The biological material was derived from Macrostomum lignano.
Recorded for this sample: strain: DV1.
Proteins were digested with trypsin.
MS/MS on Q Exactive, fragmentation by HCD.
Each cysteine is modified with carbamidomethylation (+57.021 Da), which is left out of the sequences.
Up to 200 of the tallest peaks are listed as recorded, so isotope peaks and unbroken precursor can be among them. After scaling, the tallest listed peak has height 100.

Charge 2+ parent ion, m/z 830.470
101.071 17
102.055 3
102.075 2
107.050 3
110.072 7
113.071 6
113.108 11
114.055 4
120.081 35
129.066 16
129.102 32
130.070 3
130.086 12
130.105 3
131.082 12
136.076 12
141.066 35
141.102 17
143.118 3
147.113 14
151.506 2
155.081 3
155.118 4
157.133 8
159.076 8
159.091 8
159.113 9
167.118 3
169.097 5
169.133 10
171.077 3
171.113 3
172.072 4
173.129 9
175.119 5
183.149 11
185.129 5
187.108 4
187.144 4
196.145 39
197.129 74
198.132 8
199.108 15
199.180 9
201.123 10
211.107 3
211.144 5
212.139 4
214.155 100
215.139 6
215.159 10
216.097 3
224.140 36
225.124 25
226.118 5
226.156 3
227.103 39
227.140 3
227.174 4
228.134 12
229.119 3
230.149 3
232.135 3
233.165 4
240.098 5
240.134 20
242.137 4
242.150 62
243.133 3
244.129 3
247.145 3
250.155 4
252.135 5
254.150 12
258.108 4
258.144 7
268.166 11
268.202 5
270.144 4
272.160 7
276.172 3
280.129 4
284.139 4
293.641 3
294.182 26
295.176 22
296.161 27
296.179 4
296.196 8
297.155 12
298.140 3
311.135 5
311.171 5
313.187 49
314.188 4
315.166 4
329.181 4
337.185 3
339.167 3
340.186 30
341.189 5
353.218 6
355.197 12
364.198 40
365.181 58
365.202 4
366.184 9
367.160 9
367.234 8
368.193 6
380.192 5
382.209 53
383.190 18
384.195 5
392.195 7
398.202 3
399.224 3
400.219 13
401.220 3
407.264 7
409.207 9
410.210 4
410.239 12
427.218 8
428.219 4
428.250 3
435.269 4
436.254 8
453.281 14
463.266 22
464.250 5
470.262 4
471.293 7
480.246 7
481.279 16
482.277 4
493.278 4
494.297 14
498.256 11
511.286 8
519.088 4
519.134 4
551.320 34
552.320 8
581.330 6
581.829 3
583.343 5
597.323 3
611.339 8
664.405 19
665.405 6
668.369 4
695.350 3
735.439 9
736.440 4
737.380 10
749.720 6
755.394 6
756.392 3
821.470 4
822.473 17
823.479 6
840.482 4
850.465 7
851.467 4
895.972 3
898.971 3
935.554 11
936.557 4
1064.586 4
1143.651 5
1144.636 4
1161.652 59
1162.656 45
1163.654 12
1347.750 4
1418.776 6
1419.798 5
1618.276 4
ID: QLASVPELSALGSLFK
Conf.: 99%
PTMs: none
Chemical formula: C76H126N18O23
Calculated mass: 1658.9243 Da
Share of listed intensity explained: 65%
Backbone bonds with an ion: 13 of 15
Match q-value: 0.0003
Neutral mass: 1658.925 Da
Residues whose order the peaks leave open: Q1-L2, P6-E7
Fragment matches: 101.071 (a1) | 102.055 (E immonium) | 102.075 (a1+i) | 120.081 (F immonium) | 129.102 (y1-H2O) | 130.086 (y1-NH3) | 130.105 (y1-H2O+i) | 131.082 (internal-AS-CO) | 141.066 (internal-AS-H2O) | 143.118 (internal-LG-CO) | 147.113 (y1) | 157.133 (internal-LA-CO) | 159.076 (internal-AS) | 159.113 (internal-SV-CO) | 169.097 (internal-SV-H2O) | 169.133 (internal-VP-CO) | 171.113 (internal-LG) | 173.129 (internal-LS-CO) | 185.129 (internal-LA) | 187.108 (internal-SV) | 197.129 (internal-VP) | 198.132 (internal-VP+i) | 199.108 (internal-PE-CO) | 201.123 (internal-LS) | 214.155 (a2) | 215.139 (internal-EL-CO) | 215.159 (a2+i) | 224.140 (b2-H2O) | 225.124 (b2-NH3) | 227.103 (internal-PE) | 240.134 (internal-ASV-H2O) | 242.150 (b2) | 243.133 (internal-EL) | 254.150 (internal-LAS-H2O) | 258.144 (internal-ASV) | 272.160 (internal-LAS) | 276.172 (y2-H2O) | 294.182 (y2) | 295.176 (b3-H2O) | 296.161 (b3-NH3) | 296.179 (b3-H2O+i) | 313.187 (b3) | 314.188 (b3+i) | 329.181 (internal-SALG) | 340.186 (internal-PEL) | 341.189 (internal-PEL+i) | 355.197 (internal-ASVP) | 382.209 (b4-H2O) | 383.190 (b4-NH3) | 384.195 (b4-NH3+i) | 400.219 (b4) | 401.220 (b4+i) | 407.264 (y3) | 427.218 (internal-PELS) | 428.219 (internal-PELS+i) | 481.279 (b5-H2O) | 494.297 (y4) | 498.256 (internal-PELSA) | 551.320 (y5) | 552.320 (y5+i) | 581.330 (y11(2+)) | 581.829 (y11(2+)+i) | 611.339 (internal-PELSAL) | 664.405 (y6) | 665.405 (y6+i) | 735.439 (y7) | 736.440 (y7+i) | 821.470 (precursor-H2O(2+)) | 822.473 (y8) | 823.479 (y8+i) | 935.554 (y9) | 936.557 (y9+i) | 1143.651 (y11-H2O) | 1144.636 (y11-NH3) | 1161.652 (y11) | 1162.656 (y11+i) | 1163.654 (y11+2i) | 1347.750 (y13)